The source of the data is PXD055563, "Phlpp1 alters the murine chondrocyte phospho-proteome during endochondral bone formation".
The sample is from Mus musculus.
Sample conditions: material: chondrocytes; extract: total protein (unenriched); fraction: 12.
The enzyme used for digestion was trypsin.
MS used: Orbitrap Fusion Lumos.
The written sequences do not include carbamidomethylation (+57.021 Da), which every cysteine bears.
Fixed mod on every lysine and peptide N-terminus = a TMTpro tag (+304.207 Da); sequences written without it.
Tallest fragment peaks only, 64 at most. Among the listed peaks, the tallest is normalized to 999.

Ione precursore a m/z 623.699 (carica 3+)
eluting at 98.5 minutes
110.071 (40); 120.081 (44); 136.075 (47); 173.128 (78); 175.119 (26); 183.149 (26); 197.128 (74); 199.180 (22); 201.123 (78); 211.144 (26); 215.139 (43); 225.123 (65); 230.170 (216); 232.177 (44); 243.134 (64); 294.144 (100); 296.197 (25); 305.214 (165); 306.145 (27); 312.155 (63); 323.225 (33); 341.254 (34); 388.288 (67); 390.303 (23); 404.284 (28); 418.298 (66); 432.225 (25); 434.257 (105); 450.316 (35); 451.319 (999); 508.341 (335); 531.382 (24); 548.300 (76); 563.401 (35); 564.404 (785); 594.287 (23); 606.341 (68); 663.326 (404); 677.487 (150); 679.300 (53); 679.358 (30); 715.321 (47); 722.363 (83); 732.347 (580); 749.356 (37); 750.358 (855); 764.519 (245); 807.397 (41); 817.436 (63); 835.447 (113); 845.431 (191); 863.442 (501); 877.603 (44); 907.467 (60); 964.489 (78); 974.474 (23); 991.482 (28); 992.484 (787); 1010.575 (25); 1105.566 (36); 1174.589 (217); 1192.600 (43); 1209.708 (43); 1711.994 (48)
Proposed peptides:
1. ENDSLEISLIK (99%)
Mods: only the fixed ones; Chemical formula: C70[13C]14H143N15[15N]4O27; Share of listed intensity explained: 77%; Protein: NudC domain-containing protein 1 (Nudcd1, Q6PIP5); Taxon: Mus musculus; Neutral mass: 1868.075 Da
Ions assigned: y1 = 451.319, y2 = 564.404, y3 = 677.487, y4 = 764.519, y5 = 877.603, b1 = 434.257, b2 = 548.300, b3 = 663.326, b4 = 750.358, b5 = 863.442, b6 = 992.484, b7 = 1105.566, b8 = 1192.600, b4-H2O = 732.347, b5-H2O = 845.431, b6-H2O = 974.474, b8-H2O = 1174.589, a4 = 722.363, a5 = 835.447, a6 = 964.489, int. SL-CO = 173.128, int. SL = 201.123, int. LE-CO = 215.139, int. LE-H2O = 225.123, int. LE = 243.134, tag ion = 305.214